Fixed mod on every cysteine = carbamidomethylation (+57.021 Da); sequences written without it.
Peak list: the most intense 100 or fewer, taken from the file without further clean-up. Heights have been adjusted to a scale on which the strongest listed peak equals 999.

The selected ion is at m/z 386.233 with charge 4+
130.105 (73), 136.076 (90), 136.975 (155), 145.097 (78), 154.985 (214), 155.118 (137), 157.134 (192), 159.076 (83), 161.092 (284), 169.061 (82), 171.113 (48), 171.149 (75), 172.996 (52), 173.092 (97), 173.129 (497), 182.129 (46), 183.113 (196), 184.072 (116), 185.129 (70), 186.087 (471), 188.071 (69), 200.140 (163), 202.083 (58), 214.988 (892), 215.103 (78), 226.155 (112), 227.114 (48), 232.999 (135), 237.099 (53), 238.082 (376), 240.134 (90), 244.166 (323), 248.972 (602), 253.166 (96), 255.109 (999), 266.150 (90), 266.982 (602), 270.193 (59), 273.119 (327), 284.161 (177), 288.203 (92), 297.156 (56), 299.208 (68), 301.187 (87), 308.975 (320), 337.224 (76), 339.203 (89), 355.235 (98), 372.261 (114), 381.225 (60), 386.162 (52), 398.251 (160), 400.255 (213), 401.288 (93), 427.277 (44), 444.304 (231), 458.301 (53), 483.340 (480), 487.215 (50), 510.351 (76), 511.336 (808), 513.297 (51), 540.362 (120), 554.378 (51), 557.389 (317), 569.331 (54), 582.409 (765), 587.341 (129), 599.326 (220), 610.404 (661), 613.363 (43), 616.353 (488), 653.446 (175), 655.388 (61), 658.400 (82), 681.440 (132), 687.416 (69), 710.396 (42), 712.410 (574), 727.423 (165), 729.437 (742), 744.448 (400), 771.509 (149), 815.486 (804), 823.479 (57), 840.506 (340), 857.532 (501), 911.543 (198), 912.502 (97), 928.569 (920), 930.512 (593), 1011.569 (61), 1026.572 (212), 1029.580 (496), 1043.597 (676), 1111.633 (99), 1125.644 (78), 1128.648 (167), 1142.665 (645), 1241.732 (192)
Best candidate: KATVVDAKGDRIRL (99%)
Explained intensity: 29%; Backbone bonds with an ion: 10 of 13; Neutral mass: 1540.903 Da; Cleavage: one end was not made by the enzyme; Order not fixed by the main ion series: K1-A2, G9-D10, R13-L14
Marked peaks:
b2-H2O	182.129
b2-NH3	183.113
b2	200.140
y2-H2O	270.193
b3-NH3	284.161
y2	288.203
b3	301.187
a4	372.261
b4	400.255
y3	401.288
y9-H2O^2+	513.297
y4-NH3	540.362
y4	557.389
y5-NH3	655.388
y6-NH3	712.410
y6	729.437
y7-NH3	840.506
y7	857.532
y8-NH3	911.543
y8	928.569
y9-NH3	1026.572
y9	1043.597
y10-NH3	1125.644
y10	1142.665
y11	1241.732

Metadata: Material from Caenorhabditis elegans was analysed. The peptides result from digestion with chymotrypsin.